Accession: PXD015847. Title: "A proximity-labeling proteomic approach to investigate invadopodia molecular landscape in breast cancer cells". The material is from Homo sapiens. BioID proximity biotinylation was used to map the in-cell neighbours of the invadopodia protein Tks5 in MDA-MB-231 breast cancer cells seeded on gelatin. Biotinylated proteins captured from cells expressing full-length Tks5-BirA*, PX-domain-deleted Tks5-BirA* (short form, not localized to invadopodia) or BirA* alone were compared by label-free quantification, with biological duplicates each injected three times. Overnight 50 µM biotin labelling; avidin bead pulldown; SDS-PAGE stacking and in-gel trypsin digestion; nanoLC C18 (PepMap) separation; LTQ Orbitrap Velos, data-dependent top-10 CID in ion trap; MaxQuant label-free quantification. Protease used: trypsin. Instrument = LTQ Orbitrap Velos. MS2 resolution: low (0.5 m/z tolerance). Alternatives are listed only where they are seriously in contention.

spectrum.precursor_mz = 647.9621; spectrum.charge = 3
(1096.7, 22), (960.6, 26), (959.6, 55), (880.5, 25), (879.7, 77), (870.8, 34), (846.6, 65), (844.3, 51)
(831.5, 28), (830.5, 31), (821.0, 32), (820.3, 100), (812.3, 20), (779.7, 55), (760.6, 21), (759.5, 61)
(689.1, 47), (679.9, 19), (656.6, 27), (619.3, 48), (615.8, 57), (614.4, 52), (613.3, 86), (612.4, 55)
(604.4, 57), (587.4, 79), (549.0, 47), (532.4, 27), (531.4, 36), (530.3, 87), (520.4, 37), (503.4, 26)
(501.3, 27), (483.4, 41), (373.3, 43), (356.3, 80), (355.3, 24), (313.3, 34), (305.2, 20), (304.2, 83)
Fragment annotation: [(820.3, "b14++"), (530.3, "y4+"), (304.2, "y2+"), (879.7, "y14++"), (846.6, "y7+"), (759.5, "y6+"), (959.6, "b8+"), (779.7, "y12++"), (844.3, "y13++"), (619.3, "y15+++"), (549.0, "b9++"), (520.4, "y12+++"), (531.4, "y4+ isotope"), (830.5, "b7+"), (656.6, "b11++"), (960.6, "b8+ isotope"), (1096.7, "b9+"), (760.6, "y6+ isotope"), (812.3, "b7-H2O+")]
First choice: SPAEC[Carbamidomethyl]REEHSKTPEER - high, 99%
PTMs: carbamidomethylation on C5 | Theoretical neutral mass: 1940.8647 Da | Precursor error: -0.1 ppm | Cleavages seen: 11 of 15 | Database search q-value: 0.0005 | From protein: 182 kDa tankyrase-1-binding protein (TNKS1BP1, Q9C0C2) | Residues: 228-243 | Species: Homo sapiens | Measured neutral mass: 1940.864 Da | Stretches of unproven order: C5-E7, P13-E14, E15-R16